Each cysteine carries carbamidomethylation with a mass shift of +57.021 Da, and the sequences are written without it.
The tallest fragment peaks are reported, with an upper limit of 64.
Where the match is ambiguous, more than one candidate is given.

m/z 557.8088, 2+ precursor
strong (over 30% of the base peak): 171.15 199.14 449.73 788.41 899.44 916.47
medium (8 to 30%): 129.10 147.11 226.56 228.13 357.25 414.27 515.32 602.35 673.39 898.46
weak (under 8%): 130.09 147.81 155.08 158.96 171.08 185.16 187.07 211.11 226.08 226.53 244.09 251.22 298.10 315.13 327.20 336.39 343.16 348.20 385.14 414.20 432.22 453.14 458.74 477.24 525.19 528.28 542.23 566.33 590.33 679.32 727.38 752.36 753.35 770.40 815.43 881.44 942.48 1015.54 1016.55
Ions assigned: 129.10 = y1-H2O, 130.09 = y1-NH3, 147.11 = y1, 155.08 = internal GP, 171.15 = a2, 187.07 = internal DA, 199.14 = b2, 228.13 = internal VQ, 244.09 = internal QD, 315.13 = internal QDA, 327.20 = b3, 343.16 = internal VQD, 357.25 = y3, 414.20 = internal VQDA, 414.27 = y4, 449.73 = y9-H2O^2, 458.74 = y9^2, 515.32 = y5, 602.35 = y6, 673.39 = y7, 770.40 = y8-H2O, 788.41 = y8, 898.46 = y9-H2O, 899.44 = y9-NH3, 916.47 = y9, 1015.54 = y10
Best hit: VVQDASTGPLK
ID confidence: very strong
Matched intensity: 85% | Source protein: Glyceraldehyde-3-phosphate dehydrogenase (FOMPIDRAFT_1024445, S8FB90) | Residues: 260-270 | Residues the ladder does not order: P9-L10

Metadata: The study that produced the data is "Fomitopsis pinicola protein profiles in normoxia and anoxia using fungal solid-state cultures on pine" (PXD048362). Sample origin: Fomitopsis pinicola. Protease for the digest: trypsin. Run on Orbitrap Exploris 480.